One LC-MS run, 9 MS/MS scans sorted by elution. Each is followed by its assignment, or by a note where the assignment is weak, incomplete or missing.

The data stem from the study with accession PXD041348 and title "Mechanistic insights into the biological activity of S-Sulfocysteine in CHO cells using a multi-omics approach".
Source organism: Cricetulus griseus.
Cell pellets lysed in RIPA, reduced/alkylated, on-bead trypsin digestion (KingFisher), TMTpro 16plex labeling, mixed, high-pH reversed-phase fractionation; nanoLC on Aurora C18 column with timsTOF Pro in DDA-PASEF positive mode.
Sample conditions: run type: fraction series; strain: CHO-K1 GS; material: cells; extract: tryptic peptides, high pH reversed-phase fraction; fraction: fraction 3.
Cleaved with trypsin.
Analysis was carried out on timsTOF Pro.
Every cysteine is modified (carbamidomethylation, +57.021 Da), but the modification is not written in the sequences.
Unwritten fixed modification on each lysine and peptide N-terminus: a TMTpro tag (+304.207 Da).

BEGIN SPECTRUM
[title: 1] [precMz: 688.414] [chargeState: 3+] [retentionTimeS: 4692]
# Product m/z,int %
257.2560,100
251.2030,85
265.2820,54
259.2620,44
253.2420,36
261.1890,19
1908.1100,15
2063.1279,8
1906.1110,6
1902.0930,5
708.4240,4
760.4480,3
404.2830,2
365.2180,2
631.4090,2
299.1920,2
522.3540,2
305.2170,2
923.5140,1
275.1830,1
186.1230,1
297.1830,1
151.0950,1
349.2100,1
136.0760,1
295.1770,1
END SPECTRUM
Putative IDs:
1. VQVEYKGEAK | high
Share of listed intensity explained: 4% | Backbone bonds with an ion: 6 of 9 | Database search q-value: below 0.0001 | Measured neutral mass: 2062.220 Da | Order not shown by the fragments: Q2-V3, G7-E8, A9-K10
Marked peaks: 136.0760 imm(Y), 404.2830 b1+, 522.3540 y2+, 631.4090 b3+, 708.4240 y4+, 760.4480 b4+, 923.5140 b5+

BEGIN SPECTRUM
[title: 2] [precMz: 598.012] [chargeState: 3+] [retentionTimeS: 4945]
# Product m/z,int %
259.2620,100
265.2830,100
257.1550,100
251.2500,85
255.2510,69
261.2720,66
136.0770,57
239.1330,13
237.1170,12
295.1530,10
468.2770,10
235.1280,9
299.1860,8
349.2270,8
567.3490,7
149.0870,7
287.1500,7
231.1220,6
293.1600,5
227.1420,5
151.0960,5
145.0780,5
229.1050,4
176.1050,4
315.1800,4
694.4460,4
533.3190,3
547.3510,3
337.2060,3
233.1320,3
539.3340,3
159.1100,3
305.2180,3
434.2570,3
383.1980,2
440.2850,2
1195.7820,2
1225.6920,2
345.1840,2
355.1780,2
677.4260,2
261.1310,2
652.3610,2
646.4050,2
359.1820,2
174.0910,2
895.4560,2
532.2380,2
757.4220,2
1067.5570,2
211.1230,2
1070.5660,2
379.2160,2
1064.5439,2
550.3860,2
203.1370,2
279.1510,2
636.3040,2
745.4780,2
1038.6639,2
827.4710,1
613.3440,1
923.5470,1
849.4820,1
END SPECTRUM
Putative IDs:
1. YVPYVGDSKR | high
Share of listed intensity explained: 11% | Backbone bonds with an ion: 4 of 9 | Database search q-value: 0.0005 | Measured neutral mass: 1791.014 Da | Order not shown by the fragments: P3-Y4, V5-D7, S8-R10
Marked peaks: 136.0770 imm(Y), 440.2850 a1+, 468.2770 b1+, 567.3490 b2+, 613.3440 y8++, 677.4260 y3-NH3+, 694.4460 y3+, 827.4710 b4+, 849.4820 y5-NH3+, 1225.6920 y8+

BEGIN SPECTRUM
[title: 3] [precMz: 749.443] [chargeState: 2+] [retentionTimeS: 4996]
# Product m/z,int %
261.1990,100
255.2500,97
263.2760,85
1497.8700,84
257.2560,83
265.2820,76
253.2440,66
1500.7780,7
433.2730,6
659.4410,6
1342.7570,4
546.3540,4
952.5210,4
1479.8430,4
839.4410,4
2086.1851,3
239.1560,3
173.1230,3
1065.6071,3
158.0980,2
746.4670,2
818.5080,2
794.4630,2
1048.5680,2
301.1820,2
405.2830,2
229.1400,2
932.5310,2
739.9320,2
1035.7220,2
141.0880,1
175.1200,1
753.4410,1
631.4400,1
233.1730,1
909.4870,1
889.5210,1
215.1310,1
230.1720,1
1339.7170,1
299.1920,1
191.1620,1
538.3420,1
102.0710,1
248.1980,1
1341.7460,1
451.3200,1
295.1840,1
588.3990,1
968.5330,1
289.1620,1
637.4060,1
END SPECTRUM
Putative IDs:
1. QILSADDK | high
Share of listed intensity explained: 17% | Backbone bonds with an ion: 6 of 7 | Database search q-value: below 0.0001 | Measured neutral mass: 1496.871 Da | Order not shown by the fragments: A5-D6
Marked peaks: 405.2830 a1+, 433.2730 b1+, 451.3200 y1+, 546.3540 b2+, 631.4400 a3+, 659.4410 b3+, 746.4670 b4+, 839.4410 y5+, 932.5310 b6+, 952.5210 y6+, 1048.5680 y7-NH3+, 1065.6071 y7+, 1497.8700 parent+

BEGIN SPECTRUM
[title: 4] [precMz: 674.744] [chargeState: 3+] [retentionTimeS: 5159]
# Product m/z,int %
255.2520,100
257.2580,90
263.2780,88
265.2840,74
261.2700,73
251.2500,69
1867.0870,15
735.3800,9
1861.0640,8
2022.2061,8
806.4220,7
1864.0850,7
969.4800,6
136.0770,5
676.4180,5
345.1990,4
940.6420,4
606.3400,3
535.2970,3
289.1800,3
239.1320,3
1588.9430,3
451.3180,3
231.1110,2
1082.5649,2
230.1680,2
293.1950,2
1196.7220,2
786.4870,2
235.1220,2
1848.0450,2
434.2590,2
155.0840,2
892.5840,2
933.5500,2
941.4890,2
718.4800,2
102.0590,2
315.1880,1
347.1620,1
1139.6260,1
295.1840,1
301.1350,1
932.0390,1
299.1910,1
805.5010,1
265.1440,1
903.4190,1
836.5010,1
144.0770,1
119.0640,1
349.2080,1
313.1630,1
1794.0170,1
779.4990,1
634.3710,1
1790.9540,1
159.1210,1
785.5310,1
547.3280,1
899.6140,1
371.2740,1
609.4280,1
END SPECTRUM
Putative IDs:
1. ETAEAYLGKK | high
Share of listed intensity explained: 9% | Backbone bonds with an ion: 8 of 9 | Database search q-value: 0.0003 | Measured neutral mass: 2021.210 Da | Order not shown by the fragments: G8-K9
Marked peaks: 136.0770 imm(Y), 434.2590 b1+, 451.3180 y1+, 535.2970 b2+, 606.3400 b3+, 735.3800 b4+, 806.4220 b5+, 940.6420 y3+, 941.4890 a6+, 969.4800 b6+, 1082.5649 b7+, 1588.9430 y9+, 2022.2061 parent+

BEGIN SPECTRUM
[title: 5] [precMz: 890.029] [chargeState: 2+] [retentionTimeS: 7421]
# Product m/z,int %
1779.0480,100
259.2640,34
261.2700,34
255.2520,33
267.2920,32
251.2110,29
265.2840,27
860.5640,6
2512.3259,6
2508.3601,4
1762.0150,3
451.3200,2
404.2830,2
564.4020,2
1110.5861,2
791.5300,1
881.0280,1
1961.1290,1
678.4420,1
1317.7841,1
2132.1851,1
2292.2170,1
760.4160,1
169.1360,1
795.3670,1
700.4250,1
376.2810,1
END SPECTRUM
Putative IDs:
1. VSGPDLDLNLK | high
Share of listed intensity explained: 34% | Backbone bonds with an ion: 6 of 10 | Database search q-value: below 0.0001 | Measured neutral mass: 1778.043 Da | Order not shown by the fragments: S2-D5, L6-D7
Marked peaks: 404.2830 b1+, 451.3200 y1+, 564.4020 y2+, 678.4420 y3+, 760.4160 b5+, 791.5300 y4+, 881.0280 parent-H2O++, 1779.0480 parent+

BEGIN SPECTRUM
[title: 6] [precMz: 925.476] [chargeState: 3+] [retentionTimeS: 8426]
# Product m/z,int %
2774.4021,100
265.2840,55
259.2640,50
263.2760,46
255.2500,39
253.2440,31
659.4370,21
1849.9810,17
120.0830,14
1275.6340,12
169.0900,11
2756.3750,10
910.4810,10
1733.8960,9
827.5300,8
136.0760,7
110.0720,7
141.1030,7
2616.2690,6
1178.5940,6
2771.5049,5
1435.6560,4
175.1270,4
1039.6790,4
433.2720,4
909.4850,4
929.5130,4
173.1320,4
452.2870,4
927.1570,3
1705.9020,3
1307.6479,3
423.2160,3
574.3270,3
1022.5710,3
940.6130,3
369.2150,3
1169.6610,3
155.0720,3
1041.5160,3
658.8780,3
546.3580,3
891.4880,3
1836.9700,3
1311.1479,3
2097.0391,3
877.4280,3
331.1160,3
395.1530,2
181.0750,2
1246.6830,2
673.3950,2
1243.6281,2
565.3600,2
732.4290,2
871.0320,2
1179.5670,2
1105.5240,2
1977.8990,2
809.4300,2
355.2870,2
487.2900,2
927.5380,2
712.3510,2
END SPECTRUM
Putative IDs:
1. FIQESIFGICPHMTEDNK | high
Share of listed intensity explained: 32% | Backbone bonds with an ion: 12 of 17 | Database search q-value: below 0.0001 | Measured neutral mass: 2773.406 Da | Order not shown by the fragments: Q3-S5, G8-I9, E15-D16, N17-K18
Marked peaks: 110.0720 imm(H), 120.0830 imm(F), 452.2870 b1+, 565.3600 b2+, 809.4300 y4+, 891.4880 b5-H2O+, 909.4850 b5+, 910.4810 y5+, 1022.5710 b6+, 1041.5160 y6+, 1105.5240 b16++, 1169.6610 b7+, 1178.5940 y7+, 1275.6340 y8+, 1435.6560 y9+, 1705.9020 a12+, 1733.8960 b12+, 2774.4021 parent+
Probably mixed in: QLIPALVNYSQGGEAQQVSQAIR [z=3] - 546.3580 b2+, 574.3270 y5+, 659.4370 b3+, 673.3950 y6+, 827.5300 b5+, 929.5130 y8+, 940.6130 b6+, 1039.6790 b7+, 1243.6281 y12+

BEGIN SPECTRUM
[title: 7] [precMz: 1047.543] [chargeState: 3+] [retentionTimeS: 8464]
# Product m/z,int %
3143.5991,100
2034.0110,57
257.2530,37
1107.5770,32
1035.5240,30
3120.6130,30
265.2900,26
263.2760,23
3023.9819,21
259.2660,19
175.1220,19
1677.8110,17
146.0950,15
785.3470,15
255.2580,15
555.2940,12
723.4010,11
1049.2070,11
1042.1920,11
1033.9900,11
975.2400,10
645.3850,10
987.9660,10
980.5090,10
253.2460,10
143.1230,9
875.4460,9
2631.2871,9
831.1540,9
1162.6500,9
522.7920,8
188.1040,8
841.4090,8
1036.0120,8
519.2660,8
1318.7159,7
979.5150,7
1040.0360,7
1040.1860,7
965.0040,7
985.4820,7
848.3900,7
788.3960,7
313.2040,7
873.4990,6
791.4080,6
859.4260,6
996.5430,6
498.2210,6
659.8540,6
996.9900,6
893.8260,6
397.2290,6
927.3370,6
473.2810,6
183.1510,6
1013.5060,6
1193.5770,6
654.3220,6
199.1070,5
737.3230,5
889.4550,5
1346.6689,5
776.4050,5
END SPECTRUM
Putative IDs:
1. M(ox)TGLQQQPLCNSVNTIYDNAVQGLR | high
Share of listed intensity explained: 20% | Backbone bonds with an ion: 6 of 24 | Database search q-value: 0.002 | Measured neutral mass: 3139.607 Da | Order not shown by the fragments: M1-L4, P8-I16, Y17-V21, Q22-L24
Marked peaks: 175.1220 y1+, 473.2810 y4+, 723.4010 b4+, 979.5150 b6+, 1035.5240 y9+, 1107.5770 b7+, 1346.6689 y12-NH3+, 2034.0110 y18+

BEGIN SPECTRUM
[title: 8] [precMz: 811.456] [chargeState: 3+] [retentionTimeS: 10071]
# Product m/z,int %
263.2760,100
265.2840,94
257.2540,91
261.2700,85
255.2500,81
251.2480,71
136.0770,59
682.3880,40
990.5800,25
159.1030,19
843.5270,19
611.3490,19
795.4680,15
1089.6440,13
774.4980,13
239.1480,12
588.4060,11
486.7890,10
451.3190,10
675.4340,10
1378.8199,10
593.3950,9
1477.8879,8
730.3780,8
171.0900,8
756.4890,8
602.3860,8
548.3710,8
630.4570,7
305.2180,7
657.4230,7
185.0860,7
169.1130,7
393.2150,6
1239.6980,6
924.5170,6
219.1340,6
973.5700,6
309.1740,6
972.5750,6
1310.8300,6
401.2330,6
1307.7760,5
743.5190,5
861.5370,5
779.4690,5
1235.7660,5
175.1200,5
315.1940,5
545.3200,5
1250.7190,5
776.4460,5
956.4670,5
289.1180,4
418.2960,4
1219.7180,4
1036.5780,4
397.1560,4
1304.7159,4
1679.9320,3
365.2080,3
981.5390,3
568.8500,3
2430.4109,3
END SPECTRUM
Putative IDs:
1. VAHALSEGLGVIACIGEK | low
2. MGEPQGSRRILVTGGSGLVGR as its M+1 isotope | very low
More than one sequence is compatible with the scan.
Measured neutral mass: 2431.346 Da
Marked peaks (best match): 451.3190 y1+, 611.3490 b10-H2O++, 682.3880 y10++, 981.5390 y6+, 1239.6980 b10+, 1250.7190 y9+
Probably mixed in: IGLSVSEVISGYEIACK [z=3] - 588.4060 b3+, 675.4340 b4+, 774.4980 b5+, 795.4680 y4+, 861.5370 b6+, 924.5170 y5+, 990.5800 b7+, 1089.6440 b8+

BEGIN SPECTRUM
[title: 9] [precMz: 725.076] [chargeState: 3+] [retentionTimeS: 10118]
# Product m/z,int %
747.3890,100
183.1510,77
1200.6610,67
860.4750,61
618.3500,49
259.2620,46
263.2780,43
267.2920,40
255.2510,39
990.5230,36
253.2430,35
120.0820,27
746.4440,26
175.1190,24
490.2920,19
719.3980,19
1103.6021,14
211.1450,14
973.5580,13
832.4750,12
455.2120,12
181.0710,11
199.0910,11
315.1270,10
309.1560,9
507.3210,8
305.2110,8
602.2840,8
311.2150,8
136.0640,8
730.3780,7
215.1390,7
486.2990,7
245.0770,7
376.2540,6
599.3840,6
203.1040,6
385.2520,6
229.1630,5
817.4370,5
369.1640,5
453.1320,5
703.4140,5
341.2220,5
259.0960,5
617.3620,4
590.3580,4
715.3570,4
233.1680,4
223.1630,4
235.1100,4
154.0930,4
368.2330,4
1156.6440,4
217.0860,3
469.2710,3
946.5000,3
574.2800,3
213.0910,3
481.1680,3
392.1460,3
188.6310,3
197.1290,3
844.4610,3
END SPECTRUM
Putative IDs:
1. ANQELIPIEDFITPLR | very high
Share of listed intensity explained: 57% | Backbone bonds with an ion: 13 of 15 | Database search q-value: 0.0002 | From protein: Large ribosomal subunit protein mL40 (Mrpl40, G3HEN4) | Protein positions: 78-93 | Measured neutral mass: 2172.206 Da | Order not shown by the fragments: E9-D10, P14-L15
Marked peaks: 120.0820 imm(F), 175.1190 y1+, 197.1290 int IT-H2O, 211.1450 int IP, 215.1390 int IT, 245.0770 int ED, 305.2110 cleaved tag, 368.2330 y3-NH3+, 376.2540 b1+, 385.2520 y3+, 392.1460 int EDF, 455.2120 int PIED, 469.2710 y4-NH3+, 486.2990 y4+, 490.2920 b2+, 590.3580 a3+, 599.3840 y5+, 618.3500 b3+, 715.3570 int PIEDFI, 719.3980 parent-NH3+++, 730.3780 b4-NH3+, 746.4440 y6+, 747.3890 b4+, 832.4750 a5+, 844.4610 y7-NH3+, 860.4750 b5+, 973.5580 b6+, 990.5230 y8+, 1103.6021 y9+, 1200.6610 y10+